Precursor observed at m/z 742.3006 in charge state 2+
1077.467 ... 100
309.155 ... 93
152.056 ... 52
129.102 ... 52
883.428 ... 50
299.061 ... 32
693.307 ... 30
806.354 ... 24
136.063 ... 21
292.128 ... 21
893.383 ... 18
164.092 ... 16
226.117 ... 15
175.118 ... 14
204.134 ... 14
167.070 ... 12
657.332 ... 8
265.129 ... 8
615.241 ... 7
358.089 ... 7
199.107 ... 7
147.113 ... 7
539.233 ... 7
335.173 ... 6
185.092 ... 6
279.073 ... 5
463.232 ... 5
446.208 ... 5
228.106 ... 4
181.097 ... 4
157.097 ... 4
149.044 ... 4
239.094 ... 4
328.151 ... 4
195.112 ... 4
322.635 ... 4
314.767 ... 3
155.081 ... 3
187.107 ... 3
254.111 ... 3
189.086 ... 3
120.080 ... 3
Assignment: T[Phospho]PQPSSPMDQMGK (99%)
Mods: phosphorylation on T1
Formula: C57H95N16O24PS2
Calculated monoisotopic mass: 1482.5884 Da
Error: -1.2 ppm
Intensity explained: 59%
Bonds covered: 8 of 12
Taxon: Homo sapiens
Observed mass: 1482.587 Da
Fragment assignments: y1-H2O (129.102), y1 (147.113), PS-CO internal (157.097), b2-H3PO4 (181.097), PS internal (185.092), y2-NH3 (187.107), y2 (204.134), PQ internal (226.117), b2 (279.073), b3-H3PO4 (309.155), y3 (335.173), y4-NH3 (446.208), y4 (463.232), y10 2+ (539.233), PSSPMD internal (615.241), prec-H3PO4 2+ (693.307), y7 (806.354), y8 (893.383), y10 (1077.467)

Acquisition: The sample analysed here came from Homo sapiens. Sample conditions: material: cancer cell line. Enzyme: trypsin. The mass spectrometer used for acquisition was Q Exactive Plus.